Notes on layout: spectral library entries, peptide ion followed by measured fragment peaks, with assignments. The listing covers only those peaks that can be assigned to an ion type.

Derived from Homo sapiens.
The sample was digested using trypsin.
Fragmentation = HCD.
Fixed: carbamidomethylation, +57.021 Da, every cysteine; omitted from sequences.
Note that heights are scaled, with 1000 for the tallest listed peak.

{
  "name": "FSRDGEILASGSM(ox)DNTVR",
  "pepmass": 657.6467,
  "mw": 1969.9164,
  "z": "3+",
  "mass_to_charge": [805.382,692.298,982.423,895.391,918.457,1053.460,989.504,604.303,831.393,838.370,489.277,491.715,175.119,751.338,774.372,403.195,890.470,961.508,1035.450,777.387,482.710,235.074,439.194,964.410,1076.535,419.689,687.340,518.229,375.234,448.200],
  "I": [1000,584,567,414,347,331,278,267,214,200,178,159,149,137,119,108,108,104,100,97,95,93,87,82,80,79,77,67,67,65],
  "annotation": ["b7","b6","y9","y8","b8","y10","b9","y5","y8-CH4SO","y7","y4","y9++","y1","y6","y7-CH4SO","b7++","a8","a9","y10-H2O","a7","y9-H2O++","SM(ox) internal","y8-H2O++","y9-H2O","b10","y7++","y6-CH4SO","y10-H2O++","y3","y8++"]
}
Reliability: secure